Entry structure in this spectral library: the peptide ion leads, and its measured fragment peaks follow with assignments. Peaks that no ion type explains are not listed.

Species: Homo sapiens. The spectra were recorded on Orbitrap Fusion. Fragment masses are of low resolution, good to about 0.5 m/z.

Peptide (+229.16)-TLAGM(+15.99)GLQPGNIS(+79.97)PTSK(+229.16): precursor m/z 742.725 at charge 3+
  1017.4;10000 b8
  661.5;7578 y4
  388.6;4916 b6 2+
  776.3;4606 b6
  719.2;3786 b5
  889.4;3744 b7
  376.2;3482 y1
  730.4;3059 y5-H3PO4
  699.9;2902 b12 2+
  843.4;2708 y6-H3PO4
  828.3;2445 y5
  564.2;2342 y3
  1018.5;1962 b8 isotope
  463.2;1718 y2
  444.2;1675 b2
  890.5;1655 b7 isotope
  720.2;1625 b5 isotope
  416.1;1586 a2
  1171.6;1553 b10
  731.2;1535 y5-H3PO4 isotope
  844.4;1467 y6-H3PO4 isotope
  557.8;1221 b9 2+
ID confidence: 0.99

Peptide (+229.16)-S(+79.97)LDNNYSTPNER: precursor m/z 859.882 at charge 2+
  810.9;10000 precursor-H3PO4 2+
  175.1;1998 y1
  1094.4;1593 y9
  515.3;1245 y4
  851.1;869 precursor-H2O 2+
  1209.4;859 y10
  498.2;742 y4-NH3
  1106.5;679 b8-H3PO4
  616.3;653 y5
  527.2;591 b3-H3PO4
  625.1;570 b3
  397.1;512 b1
  703.2;497 y6
  918.4;496 b6-H3PO4
  1322.5;494 y11
  963.3;439 y8-NH3
  755.3;406 b5-H3PO4
  482.1;337 a2
  412.2;333 b2-H3PO4
ID confidence: 0.99

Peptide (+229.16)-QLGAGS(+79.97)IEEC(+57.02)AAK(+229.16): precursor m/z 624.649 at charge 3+
  447.2;10000 y2
  518.3;7218 y3
  376.3;5910 y1
  725.4;4409 b6-H3PO4
  838.4;4158 b7-H3PO4
  678.3;3390 y4
  419.7;3207 b7-H3PO4 2+
  484.2;2720 b8-H3PO4 2+
  599.3;2369 b4
  807.3;1971 y5
  471.2;1728 b2
  528.2;1137 b3
  363.1;1136 b6-H3PO4 2+
  789.3;1122 y5-H2O
  1065.4;1072 b8
  358.2;1035 b1
  548.8;997 b9-H3PO4 2+
  679.2;686 y4 isotope
  339.7;643 y4 2+
  839.4;587 b7-H3PO4 isotope
  1194.5;560 b9
  448.1;545 y2 isotope
  519.4;506 y3 isotope
  571.3;340 a4
ID confidence: 0.99